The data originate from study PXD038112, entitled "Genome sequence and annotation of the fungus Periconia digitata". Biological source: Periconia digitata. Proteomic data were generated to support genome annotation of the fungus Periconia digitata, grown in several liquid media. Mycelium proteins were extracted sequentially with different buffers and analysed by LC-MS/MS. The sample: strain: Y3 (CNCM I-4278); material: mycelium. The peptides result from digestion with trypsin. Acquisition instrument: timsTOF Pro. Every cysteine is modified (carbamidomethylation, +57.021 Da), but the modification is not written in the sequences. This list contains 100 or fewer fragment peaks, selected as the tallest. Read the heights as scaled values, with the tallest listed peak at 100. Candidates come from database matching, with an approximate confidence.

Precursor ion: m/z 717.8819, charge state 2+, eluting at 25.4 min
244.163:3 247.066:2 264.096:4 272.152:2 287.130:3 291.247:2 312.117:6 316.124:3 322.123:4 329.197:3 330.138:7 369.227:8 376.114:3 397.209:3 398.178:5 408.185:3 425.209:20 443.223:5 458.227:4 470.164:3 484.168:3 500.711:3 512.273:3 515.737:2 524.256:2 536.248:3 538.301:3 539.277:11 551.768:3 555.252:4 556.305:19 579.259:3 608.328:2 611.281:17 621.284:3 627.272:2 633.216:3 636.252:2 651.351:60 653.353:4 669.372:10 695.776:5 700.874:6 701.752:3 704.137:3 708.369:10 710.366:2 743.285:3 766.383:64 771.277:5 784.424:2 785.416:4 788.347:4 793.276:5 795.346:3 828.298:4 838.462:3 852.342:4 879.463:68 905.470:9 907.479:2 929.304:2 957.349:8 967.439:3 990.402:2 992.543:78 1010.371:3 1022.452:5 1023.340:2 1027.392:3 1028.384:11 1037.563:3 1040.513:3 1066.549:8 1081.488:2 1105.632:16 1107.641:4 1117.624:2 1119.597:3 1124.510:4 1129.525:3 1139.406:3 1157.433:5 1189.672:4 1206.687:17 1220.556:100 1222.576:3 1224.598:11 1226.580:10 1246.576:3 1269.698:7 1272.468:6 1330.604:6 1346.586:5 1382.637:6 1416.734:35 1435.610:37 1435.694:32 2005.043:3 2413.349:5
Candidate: NNTILIDPNAPPR
Probability correct: 0.99
Molecular formula: C62H103N19O20
Error: -9.4 ppm
Share of listed intensity explained: 42%
Cleavages seen: 7 of 12
From protein: PH domain-containing protein (PDIGIT_LOCUS4831, A0A9W4UCK1)
Position in protein: 271-283
Measured neutral mass: 1433.749 Da
Residues whose order the peaks leave open: P8-A10, P11-R13
Peak labels: 992.54 = y9 | 879.46 = y8 | 766.38 = y7 | 651.35 = y6 | 425.21 = b4-H2O | 556.31 = b5 | 1206.69 = y11 | 1105.63 = y10 | 539.28 = b5-NH3 | 1066.55 = b10 | 369.23 = y3 | 330.14 = b3 | 443.22 = b4 | 1189.67 = y11-NH3 | 538.30 = b5-H2O | 784.42 = b7